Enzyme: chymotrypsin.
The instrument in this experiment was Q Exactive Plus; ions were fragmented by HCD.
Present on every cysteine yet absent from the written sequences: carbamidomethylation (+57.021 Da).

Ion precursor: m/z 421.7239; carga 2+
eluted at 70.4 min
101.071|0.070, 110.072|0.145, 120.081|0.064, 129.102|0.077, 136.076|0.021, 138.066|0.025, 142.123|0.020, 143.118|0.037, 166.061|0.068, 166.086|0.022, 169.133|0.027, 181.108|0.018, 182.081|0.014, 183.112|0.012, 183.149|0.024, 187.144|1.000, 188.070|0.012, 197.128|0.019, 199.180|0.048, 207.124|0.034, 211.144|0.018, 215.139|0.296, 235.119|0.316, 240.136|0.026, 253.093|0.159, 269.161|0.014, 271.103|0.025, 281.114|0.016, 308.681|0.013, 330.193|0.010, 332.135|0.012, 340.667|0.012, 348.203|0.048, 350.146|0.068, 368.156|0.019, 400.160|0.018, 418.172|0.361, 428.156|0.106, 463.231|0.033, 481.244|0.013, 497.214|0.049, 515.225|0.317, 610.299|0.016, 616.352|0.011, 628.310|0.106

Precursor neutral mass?
A neutral mass of 841.433 Da follows from (m/z − 1.00728) × 2.

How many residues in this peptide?
7 amino acid residues.

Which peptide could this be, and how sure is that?
TLIPHDF
Confidence: secure

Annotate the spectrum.
y(1)	166.09
y(2)	281.11
y(3)	418.17
y(4)	515.23
y(5)	628.31
b(2)	215.14
y(3)-H2O	400.16
y(4)-H2O	497.21
y(5)-H2O	610.30
b(2)-H2O	197.13
a(2)	187.14
int IP-CO	183.15
int PH-CO	207.12
int IP	211.14
int PH	235.12
int HD	253.09
int IPH	348.20
int PHD	350.15
int IPHD	463.23
Imm-H	110.07
Imm-F	120.08